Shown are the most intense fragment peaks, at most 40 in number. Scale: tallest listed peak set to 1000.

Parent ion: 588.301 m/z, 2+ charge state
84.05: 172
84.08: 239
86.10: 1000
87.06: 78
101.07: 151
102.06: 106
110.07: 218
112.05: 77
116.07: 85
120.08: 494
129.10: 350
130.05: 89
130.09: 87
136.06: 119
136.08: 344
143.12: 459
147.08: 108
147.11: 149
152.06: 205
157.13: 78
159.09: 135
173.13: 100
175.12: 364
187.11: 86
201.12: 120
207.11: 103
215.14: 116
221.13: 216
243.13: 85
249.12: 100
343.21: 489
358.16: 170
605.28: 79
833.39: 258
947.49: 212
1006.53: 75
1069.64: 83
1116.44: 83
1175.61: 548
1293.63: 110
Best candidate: LDFWRDPAR
Chance of being right: 90%
Elemental formula: C54H78N16O14; Calculated mass: 1174.5883 Da; Matched intensity: 39%; Bonds covered: 3 of 8; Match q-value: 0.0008
Peak labels: 86.10 is imm(L/I); 120.08 is imm(F); 159.09 is imm(W); 175.12 is y(1); 201.12 is a(2); 343.21 is y(3); 605.28 is internal DFWR; 833.39 is b(6); 947.49 is y(7)

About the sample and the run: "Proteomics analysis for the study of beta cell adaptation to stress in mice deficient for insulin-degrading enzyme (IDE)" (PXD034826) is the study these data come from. The sample is from Mus musculus. Sample conditions: strain: NOD; material: pancreatic islets. The sample was digested using trypsin. The data come from timsTOF. These are deconvoluted peaks, so an ion of higher charge, the precursor included, can appear at its 1+ m/z.